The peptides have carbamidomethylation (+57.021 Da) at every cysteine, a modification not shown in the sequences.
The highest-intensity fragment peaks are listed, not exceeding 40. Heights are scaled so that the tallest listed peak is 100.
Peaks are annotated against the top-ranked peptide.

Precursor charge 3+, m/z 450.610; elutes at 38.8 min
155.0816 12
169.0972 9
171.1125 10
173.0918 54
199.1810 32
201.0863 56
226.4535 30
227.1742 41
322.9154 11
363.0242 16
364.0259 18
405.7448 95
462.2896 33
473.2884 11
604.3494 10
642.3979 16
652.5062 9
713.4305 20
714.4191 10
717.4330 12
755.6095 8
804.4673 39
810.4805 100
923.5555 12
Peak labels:
- y5, 642.3979
- y6, 713.4305
- y7, 810.4805
- y7 2+, 405.7448
- y8, 923.5555
- y8 2+, 462.2896
- b2, 201.0863
- a2, 173.0918
- int PA, 169.0972
- int LI-CO, 199.1810
- int LI, 227.1742
Best match: AELIIPAELKPR
Conf.: strong
Alternatives: nothing close
Theoretical neutral mass: 1348.8078 Da; Intensity explained: 70%; Bonds covered: 5 of 11

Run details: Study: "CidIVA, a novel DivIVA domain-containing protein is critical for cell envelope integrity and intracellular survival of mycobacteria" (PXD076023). The sample: organism: Mycobacterium smegmatis; material: cell lysate immunoprecipitate; treatment: anti-FLAG pull-down; time: 12 h growth. Digestion was done with trypsin. The fragmentation method was HCD, and the measurements were made on orbitrap.